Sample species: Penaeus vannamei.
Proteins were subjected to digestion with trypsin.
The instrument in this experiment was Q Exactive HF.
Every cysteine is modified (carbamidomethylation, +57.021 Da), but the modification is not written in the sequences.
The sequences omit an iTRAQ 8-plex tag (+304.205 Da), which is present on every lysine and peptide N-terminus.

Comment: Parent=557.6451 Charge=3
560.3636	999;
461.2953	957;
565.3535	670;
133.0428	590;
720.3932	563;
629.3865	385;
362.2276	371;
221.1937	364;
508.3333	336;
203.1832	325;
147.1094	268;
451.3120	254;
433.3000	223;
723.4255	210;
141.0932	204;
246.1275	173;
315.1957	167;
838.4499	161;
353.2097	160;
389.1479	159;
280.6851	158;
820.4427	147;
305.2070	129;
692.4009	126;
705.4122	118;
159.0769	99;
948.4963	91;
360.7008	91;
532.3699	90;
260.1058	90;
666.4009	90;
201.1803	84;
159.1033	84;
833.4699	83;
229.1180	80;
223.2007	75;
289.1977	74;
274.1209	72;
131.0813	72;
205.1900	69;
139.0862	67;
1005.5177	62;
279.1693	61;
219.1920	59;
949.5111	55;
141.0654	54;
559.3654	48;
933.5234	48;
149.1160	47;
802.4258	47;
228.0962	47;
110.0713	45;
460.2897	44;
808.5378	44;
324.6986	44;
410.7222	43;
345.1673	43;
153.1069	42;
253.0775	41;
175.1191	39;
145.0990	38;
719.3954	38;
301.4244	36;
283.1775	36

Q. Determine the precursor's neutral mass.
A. Neutral mass: 1669.913 Da; formula: (m/z − 1.00728) × 3.

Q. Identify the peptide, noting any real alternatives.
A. GVVCIDGTGGK - near certain, 99%

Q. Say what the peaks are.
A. imm C(cam) (133.0428); int(CI) (274.1209); y3^2 (283.1775); whole tag (305.2070); y4-H2O^2 (324.6986); y5-H2O^2 (353.2097); b1 (362.2276); y6-H2O^2 (410.7222); a2 (433.3000); y1 (451.3120); b2 (461.2953); y2 (508.3333); a3 (532.3699); b3 (560.3636); y3 (565.3535); y4 (666.4009); a4 (692.4009); y5-H2O (705.4122); b4 (720.3932); y5 (723.4255); y6-H2O (820.4427); b5 (833.4699); y6 (838.4499); y7-H2O (933.5234); b6 (948.4963); b7 (1005.5177)

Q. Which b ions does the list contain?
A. b1, b2, b3, b4, b5, b6 and b7.

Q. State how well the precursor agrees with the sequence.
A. Calc. m/z 557.6500, error -8.8 ppm.

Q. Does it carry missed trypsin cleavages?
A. None.

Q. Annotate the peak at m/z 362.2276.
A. The signal at m/z 362.2276 is annotated b1: the first residue (G), charge 1+.